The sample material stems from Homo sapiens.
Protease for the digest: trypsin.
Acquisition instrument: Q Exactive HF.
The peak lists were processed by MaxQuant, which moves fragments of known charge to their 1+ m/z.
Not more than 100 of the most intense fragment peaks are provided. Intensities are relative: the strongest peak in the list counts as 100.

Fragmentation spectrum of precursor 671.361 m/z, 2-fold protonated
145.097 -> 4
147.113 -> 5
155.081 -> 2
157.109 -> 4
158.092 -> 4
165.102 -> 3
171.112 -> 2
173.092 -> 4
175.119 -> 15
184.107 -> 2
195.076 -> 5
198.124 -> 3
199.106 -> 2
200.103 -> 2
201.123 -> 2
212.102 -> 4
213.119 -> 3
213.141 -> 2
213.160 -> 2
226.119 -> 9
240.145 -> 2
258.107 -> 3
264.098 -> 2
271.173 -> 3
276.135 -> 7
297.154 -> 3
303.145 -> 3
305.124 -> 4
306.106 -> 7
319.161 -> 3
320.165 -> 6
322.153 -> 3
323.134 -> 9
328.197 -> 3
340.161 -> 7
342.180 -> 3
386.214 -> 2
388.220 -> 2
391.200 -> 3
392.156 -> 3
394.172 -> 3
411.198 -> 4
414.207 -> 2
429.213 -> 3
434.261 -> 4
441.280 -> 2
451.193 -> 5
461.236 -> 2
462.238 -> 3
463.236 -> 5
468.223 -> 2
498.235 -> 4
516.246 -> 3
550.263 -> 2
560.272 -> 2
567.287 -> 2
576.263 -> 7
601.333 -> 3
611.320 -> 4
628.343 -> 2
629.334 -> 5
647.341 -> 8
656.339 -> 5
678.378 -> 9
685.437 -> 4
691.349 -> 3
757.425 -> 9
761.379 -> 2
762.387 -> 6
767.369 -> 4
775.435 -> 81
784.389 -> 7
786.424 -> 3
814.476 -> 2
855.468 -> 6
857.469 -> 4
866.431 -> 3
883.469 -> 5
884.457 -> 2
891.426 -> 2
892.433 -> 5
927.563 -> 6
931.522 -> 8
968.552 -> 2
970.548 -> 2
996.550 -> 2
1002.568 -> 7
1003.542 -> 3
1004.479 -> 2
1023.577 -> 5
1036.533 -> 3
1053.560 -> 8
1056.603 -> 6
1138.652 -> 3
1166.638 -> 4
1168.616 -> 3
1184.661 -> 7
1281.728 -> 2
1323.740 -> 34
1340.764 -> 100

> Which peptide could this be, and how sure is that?
NPQAGVPPFSSLK
Posterior probability: 99%

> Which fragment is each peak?
  147.11 y(1)
  184.11 a(2)
  195.08 b(2)-NH3
  212.10 b(2)
  297.15 internal PQA
  322.15 b(3)-H2O
  323.13 b(3)-NH3
  340.16 b(3)
  342.18 internal PPF
  388.22 y(7)^2
  394.17 b(4)-NH3
  411.20 b(4)
  429.21 internal PPFS
  434.26 y(4)
  451.19 b(5)-NH3
  468.22 b(5)
  516.25 internal PPFSS
  550.26 b(6)-NH3
  567.29 b(6)
  678.38 y(6)
  757.43 y(7)-H2O
  775.44 y(7)
  857.47 y(8)-NH3
  891.43 b(9)-NH3
  931.52 y(9)
  1002.57 y(10)